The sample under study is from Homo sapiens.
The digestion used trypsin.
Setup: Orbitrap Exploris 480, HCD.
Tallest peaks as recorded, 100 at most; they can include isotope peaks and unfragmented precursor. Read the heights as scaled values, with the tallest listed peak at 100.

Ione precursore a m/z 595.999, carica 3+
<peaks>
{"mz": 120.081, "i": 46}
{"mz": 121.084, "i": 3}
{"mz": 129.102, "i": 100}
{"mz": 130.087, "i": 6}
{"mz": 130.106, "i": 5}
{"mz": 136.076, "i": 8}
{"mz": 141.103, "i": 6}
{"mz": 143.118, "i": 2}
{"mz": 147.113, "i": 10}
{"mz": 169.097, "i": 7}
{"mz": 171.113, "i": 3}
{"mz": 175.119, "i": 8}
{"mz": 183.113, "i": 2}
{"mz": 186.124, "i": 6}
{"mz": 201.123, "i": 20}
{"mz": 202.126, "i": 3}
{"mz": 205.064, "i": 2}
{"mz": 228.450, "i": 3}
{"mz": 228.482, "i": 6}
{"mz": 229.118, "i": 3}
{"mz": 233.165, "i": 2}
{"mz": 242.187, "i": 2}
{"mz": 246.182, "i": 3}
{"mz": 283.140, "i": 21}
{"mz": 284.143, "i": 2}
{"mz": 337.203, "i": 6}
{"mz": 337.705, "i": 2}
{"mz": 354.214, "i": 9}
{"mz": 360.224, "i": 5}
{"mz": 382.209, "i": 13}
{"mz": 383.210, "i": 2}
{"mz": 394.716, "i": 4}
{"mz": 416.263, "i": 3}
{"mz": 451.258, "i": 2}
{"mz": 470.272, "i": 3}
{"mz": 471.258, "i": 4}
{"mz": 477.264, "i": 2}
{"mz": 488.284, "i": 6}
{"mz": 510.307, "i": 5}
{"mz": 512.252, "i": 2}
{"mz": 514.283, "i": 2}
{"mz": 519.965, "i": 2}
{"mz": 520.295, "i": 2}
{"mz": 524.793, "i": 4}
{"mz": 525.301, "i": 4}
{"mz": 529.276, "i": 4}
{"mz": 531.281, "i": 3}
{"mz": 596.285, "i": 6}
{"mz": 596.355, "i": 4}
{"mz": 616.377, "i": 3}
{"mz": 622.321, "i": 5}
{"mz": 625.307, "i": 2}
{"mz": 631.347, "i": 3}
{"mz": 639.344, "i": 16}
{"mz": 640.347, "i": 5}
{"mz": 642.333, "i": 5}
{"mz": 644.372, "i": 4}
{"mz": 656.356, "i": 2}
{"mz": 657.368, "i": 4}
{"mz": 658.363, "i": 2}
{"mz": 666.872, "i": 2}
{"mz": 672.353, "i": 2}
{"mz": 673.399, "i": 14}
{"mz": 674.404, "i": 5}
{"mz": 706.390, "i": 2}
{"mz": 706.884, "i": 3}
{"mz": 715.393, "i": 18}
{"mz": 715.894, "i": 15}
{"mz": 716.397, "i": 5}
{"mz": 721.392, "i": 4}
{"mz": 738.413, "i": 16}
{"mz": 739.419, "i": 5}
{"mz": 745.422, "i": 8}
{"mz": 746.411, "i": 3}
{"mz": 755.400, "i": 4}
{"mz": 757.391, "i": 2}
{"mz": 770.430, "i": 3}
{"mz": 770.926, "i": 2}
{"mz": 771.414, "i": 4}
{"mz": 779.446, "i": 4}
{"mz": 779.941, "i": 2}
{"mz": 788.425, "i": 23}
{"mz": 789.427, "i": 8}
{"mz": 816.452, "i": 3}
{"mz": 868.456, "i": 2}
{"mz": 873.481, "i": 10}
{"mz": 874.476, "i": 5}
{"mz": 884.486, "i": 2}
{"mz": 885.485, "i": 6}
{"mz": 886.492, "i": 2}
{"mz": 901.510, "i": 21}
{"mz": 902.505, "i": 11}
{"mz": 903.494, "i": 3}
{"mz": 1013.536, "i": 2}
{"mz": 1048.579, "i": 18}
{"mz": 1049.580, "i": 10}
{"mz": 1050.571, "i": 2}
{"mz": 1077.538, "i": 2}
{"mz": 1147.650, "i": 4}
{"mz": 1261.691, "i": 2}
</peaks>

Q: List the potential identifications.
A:
* DLKPANVFLDGKQNVK (99%)

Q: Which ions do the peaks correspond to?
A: 120.081 is imm. F; 121.084 is imm. F M+1; 129.102 is y1-H2O; 130.087 is y1-NH3; 130.106 is y1-H2O M+1; 141.103 is internal PA-CO; 147.113 is y1; 169.097 is internal PA; 186.124 is internal GK; 201.123 is a2; 202.126 is a2 M+1; 229.118 is b2; 242.187 is internal LK; 246.182 is y2; 283.140 is internal PAN; 284.143 is internal PAN M+1; 337.203 is y6^2+; 337.705 is y6^2+ M+1; 360.224 is y3; 382.209 is internal PANV; 383.210 is internal PANV M+1; 394.716 is y7^2+; 451.258 is y8^2+; 470.272 is y4-H2O; 471.258 is y4-NH3; 477.264 is y13^3+; 488.284 is y4; 519.965 is y14^3+; 520.295 is y14^3+ M+1; 524.793 is y9^2+; 525.301 is b5; 529.276 is internal PANVF; 616.377 is y5; 622.321 is b6-NH3; 631.347 is y11^2+; 639.344 is b6; 640.347 is b6 M+1; 666.872 is y12^2+; 673.399 is y6; 674.404 is y6 M+1; 706.390 is y13-H2O^2+; 706.884 is y13-NH3^2+; 715.393 is y13^2+; 715.894 is y13^2+ M+1; 716.397 is y13^2+ M+2; 721.392 is b7-NH3; 738.413 is b7; 739.419 is b7 M+1; 779.446 is y14^2+; 779.941 is y14^2+ M+1; 788.425 is y7; 789.427 is y7 M+1; 868.456 is b8-NH3; 884.486 is y8-NH3; 885.485 is b8; 886.492 is b8 M+1; 901.510 is y8; 902.505 is y8 M+1; 1048.579 is y9; 1049.580 is y9 M+1; 1147.650 is y10; 1261.691 is y11